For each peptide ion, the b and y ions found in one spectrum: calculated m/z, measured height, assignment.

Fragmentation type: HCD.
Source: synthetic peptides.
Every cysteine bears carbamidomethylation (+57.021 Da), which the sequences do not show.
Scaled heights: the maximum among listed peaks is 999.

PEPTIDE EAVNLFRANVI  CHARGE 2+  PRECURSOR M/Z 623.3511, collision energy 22
Mz 132.102 Int 238 = y1+
Mz 201.087 Int 495 = b2+
Mz 231.170 Int 319 = y2+
Mz 300.155 Int 261 = b3+
Mz 345.213 Int 44 = y3+
Mz 414.198 Int 124 = b4+
Mz 415.730 Int 10 = b7++
Mz 416.250 Int 54 = y4+
Mz 416.756 Int 8 = y7++
Mz 451.248 Int 23 = b8++
Mz 473.777 Int 50 = y8++
Mz 508.270 Int 904 = b9++
Mz 523.311 Int 186 = y9++
Mz 527.282 Int 219 = b5+
Mz 557.804 Int 999 = b10++
Mz 572.352 Int 245 = y5+
Mz 674.351 Int 35 = b6+
Mz 719.420 Int 599 = y6+
Mz 830.452 Int 75 = b7+
Mz 832.504 Int 177 = y7+
Mz 901.489 Int 65 = b8+
Mz 946.547 Int 425 = y8+
Mz 1015.532 Int 269 = b9+
Mz 1045.615 Int 110 = y9+
Mz 1114.600 Int 84 = b10+

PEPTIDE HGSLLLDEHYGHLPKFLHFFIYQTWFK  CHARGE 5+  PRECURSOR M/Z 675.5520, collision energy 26
Mz 147.113 Int 263 = y1+
Mz 195.088 Int 165 = b2+
Mz 282.120 Int 54 = b3+
Mz 294.181 Int 195 = y2+
Mz 395.204 Int 117 = b4+
Mz 436.719 Int 165 = y6++
Mz 453.886 Int 191 = b12+++
Mz 480.261 Int 103 = y3+
Mz 491.581 Int 197 = b13+++
Mz 493.261 Int 69 = y7++
Mz 501.754 Int 147 = b9++
Mz 508.288 Int 314 = b5+
Mz 566.630 Int 40 = b15+++
Mz 566.795 Int 70 = y8++
Mz 581.308 Int 320 = y4+
Mz 583.285 Int 169 = b10++
Mz 611.796 Int 82 = b11++
Mz 621.372 Int 76 = b6+
Mz 634.675 Int 356 = y14+++
Mz 640.329 Int 161 = y9++
Mz 653.348 Int 124 = b17+++
Mz 680.326 Int 843 = b12++
Mz 699.034 Int 999 = b18+++
Mz 708.859 Int 59 = y10++
Mz 709.367 Int 418 = y5+
Mz 736.399 Int 475 = b7+
Mz 736.868 Int 438 = b13++
Mz 737.063 Int 49 = y17+++
Mz 748.057 Int 368 = b19+++
Mz 791.417 Int 152 = y18+++
Mz 797.080 Int 223 = b20+++
Mz 834.774 Int 174 = b21+++
Mz 837.104 Int 67 = y19+++
Mz 865.441 Int 130 = b8+
Mz 872.430 Int 826 = y6+
Mz 880.118 Int 65 = y20+++
Mz 918.460 Int 171 = y21+++
Mz 951.509 Int 408 = y14++
Mz 965.497 Int 84 = b24+++
Mz 985.514 Int 612 = y7+
Mz 1132.583 Int 292 = y8+

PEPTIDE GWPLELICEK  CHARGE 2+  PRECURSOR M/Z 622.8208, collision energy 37
Mz 147.113 Int 117 = y1+
Mz 244.108 Int 437 = b2+
Mz 276.155 Int 141 = y2+
Mz 436.186 Int 999 = y3+
Mz 501.270 Int 159 = y8++
Mz 549.270 Int 454 = y4+
Mz 662.354 Int 384 = y5+
Mz 791.397 Int 751 = y6+
Mz 904.481 Int 504 = y7+
Mz 1001.534 Int 284 = y8+

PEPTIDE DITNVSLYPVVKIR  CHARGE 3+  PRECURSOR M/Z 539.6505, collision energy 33
Mz 175.119 Int 55 = y1+
Mz 229.118 Int 270 = b2+
Mz 258.187 Int 6 = y4++
Mz 288.203 Int 30 = y2+
Mz 307.721 Int 11 = y5++
Mz 330.166 Int 69 = b3+
Mz 356.247 Int 473 = y6++
Mz 416.298 Int 70 = y3+
Mz 437.779 Int 246 = y7++
Mz 444.209 Int 36 = b4+
Mz 494.321 Int 47 = y8++
Mz 515.366 Int 139 = y4+
Mz 537.837 Int 258 = y9++
Mz 543.277 Int 44 = b5+
Mz 587.371 Int 109 = y10++
Mz 614.435 Int 87 = y5+
Mz 630.309 Int 5 = b6+
Mz 644.393 Int 51 = y11++
Mz 694.917 Int 131 = y12++
Mz 711.488 Int 999 = y6+
Mz 874.551 Int 311 = y7+
Mz 987.635 Int 100 = y8+
Mz 1074.667 Int 241 = y9+
Mz 1173.735 Int 41 = y10+

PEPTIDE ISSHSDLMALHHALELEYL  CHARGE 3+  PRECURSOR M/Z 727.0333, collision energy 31
Mz 132.102 Int 243 = y1+
Mz 201.123 Int 30 = b2+
Mz 295.165 Int 459 = y2+
Mz 425.214 Int 60 = b4+
Mz 494.261 Int 49 = y8++
Mz 512.246 Int 67 = b5+
Mz 596.793 Int 43 = b11++
Mz 627.273 Int 91 = b6+
Mz 665.322 Int 224 = b12++
Mz 700.841 Int 387 = b13++
Mz 740.357 Int 103 = b7+
Mz 757.383 Int 310 = b14++
Mz 821.904 Int 999 = b15++
Mz 871.398 Int 55 = b8+
Mz 878.446 Int 347 = b16++
Mz 942.435 Int 77 = b9+
Mz 942.967 Int 617 = b17++
Mz 1024.499 Int 62 = b18++
Mz 1055.519 Int 81 = b10+
Mz 1192.578 Int 98 = b11+
Mz 1329.637 Int 30 = b12+
Mz 1400.674 Int 30 = b13+

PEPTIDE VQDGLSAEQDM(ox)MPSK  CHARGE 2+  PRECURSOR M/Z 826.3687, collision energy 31
Mz 147.113 Int 68 = y1+
Mz 228.134 Int 757 = b2+
Mz 234.145 Int 116 = y2+
Mz 331.198 Int 714 = y3+
Mz 343.161 Int 119 = b3+
Mz 400.183 Int 78 = b4+
Mz 462.238 Int 265 = y4+
Mz 609.273 Int 238 = y5+
Mz 724.300 Int 250 = y6+
Mz 852.359 Int 326 = y7+
Mz 981.402 Int 394 = y8+
Mz 1052.439 Int 449 = y9+
Mz 1139.471 Int 999 = y10+
Mz 1424.603 Int 510 = y13+

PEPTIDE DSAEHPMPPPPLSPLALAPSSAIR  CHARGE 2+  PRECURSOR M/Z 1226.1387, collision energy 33
Mz 175.119 Int 73 = y1+
Mz 403.146 Int 28 = b4+
Mz 540.205 Int 832 = b5+
Mz 630.357 Int 97 = y6+
Mz 637.258 Int 250 = b6+
Mz 696.914 Int 19 = y14++
Mz 701.394 Int 62 = y7+
Mz 745.440 Int 374 = y15++
Mz 768.298 Int 690 = b7+
Mz 793.967 Int 198 = y16++
Mz 842.493 Int 999 = y17++
Mz 865.351 Int 97 = b8+
Mz 956.540 Int 20 = y19++
Mz 962.404 Int 27 = b9+
Mz 1095.652 Int 115 = y11+
Mz 1168.625 Int 27 = y23++
Mz 1182.684 Int 45 = y12+
Mz 1392.821 Int 51 = y14+
Mz 1489.874 Int 69 = y15+
Mz 1586.927 Int 43 = y16+
Mz 1683.979 Int 79 = y17+